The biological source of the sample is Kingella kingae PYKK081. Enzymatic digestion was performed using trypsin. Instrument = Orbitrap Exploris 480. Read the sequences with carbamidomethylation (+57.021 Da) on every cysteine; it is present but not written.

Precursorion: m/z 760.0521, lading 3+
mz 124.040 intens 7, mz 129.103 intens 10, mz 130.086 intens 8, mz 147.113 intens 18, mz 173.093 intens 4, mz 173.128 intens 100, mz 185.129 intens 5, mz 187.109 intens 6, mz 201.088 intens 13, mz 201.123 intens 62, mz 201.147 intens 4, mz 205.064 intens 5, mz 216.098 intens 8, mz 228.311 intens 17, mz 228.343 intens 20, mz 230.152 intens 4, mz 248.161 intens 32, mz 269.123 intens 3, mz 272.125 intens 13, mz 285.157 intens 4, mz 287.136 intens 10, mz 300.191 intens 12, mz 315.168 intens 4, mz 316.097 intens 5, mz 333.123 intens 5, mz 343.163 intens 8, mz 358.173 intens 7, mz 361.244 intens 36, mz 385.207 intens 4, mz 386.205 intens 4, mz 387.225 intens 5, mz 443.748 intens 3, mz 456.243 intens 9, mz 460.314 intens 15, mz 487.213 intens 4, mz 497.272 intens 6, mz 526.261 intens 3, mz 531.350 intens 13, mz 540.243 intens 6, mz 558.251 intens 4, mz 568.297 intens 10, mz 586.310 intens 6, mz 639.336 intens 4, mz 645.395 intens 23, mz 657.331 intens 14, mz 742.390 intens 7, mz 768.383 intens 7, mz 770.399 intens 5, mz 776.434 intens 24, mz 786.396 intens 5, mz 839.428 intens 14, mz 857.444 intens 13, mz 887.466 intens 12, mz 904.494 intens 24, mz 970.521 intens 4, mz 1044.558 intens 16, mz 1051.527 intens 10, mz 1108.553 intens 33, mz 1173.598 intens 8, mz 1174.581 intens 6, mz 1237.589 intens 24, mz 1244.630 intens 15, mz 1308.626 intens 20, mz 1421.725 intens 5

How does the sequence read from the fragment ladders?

Converting the precursor at m/z 760.0521 (3+) to neutral mass gives 2277.134 Da.

We read the y series from the C-terminus, starting from water plus a proton (19.018):
y1 147.113: +128.095 = K
y2 248.161: +101.048 = T
y3 361.244: +113.083 = L/I
y4 460.314: +99.070 = V
y5 531.350: +71.036 = A
y6 645.395: +114.045 = N
y7 776.434: +131.039 = M
y8 904.494: +128.060 = Q
y9 1051.527: +147.033 = M(+15.99)
y10 1108.553: +57.026 = G
y11 1237.589: +129.036 = E
y12 1308.626: +71.037 = A
y13 1421.725: +113.099 = L/I
Last y ion to MH+: 856.42 = a stretch that the mass alone does not identify

b ladder from the N-terminus, baseline proton = 1.007:
b2 201.123: +200.116 = perhaps L/I + S, or T + V (order unknown)
b3 300.191: +99.068 = V
b4 387.225: +87.034 = S
b? 786.396: +399.171 = a stretch that the mass alone does not identify
b? 857.444: +71.048 = A
b? 970.521: +113.077 = L/I

Partial sequence: [200.116 Da]VS[399.171 Da]ALAEGM[Oxidation]QMNAVLTK. I and L are not distinguished.

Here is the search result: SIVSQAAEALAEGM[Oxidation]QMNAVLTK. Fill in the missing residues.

- SI: calculated 200.116, observed 200.116
- QAAE: calculated 399.175, observed 399.171
The whole peptide comes to 2277.134 Da, against 2277.134 measured.

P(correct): 99%
Interpreted peaks:
y1-H2O 129.103
y1-NH3 130.086
y1 147.113
internal AE-CO 173.093
a2 173.128
internal AL 185.129
internal VS 187.109
internal AE 201.088
b2 201.123
internal GM[Oxidation] 205.064
internal SQ 216.098
y2-H2O 230.152
y2 248.161
internal SQA-H2O 269.123
internal AAE 272.125
internal NAV 285.157
internal SQA 287.136
b3 300.191
internal VSQ 315.168
internal GM[Oxidation]Q 333.123
internal AAEA 343.163
internal SQAA 358.173
y3 361.244
internal AEAL 385.207
internal VSQA 386.205
b4 387.225
y8-H2O^2+ 443.748
y4 460.314
b5-H2O 497.272
y9^2+ 526.261
y5 531.350
y6 645.395
b8-H2O 768.383
y7 776.434
b8 786.396
b9-H2O 839.428
b9 857.444
y8-NH3 887.466
y8 904.494
b10 970.521
y9 1051.527
y10 1108.553
y11-CH4SO 1173.598
y11 1237.589
y12-CH4SO 1244.630
y12 1308.626
y13 1421.725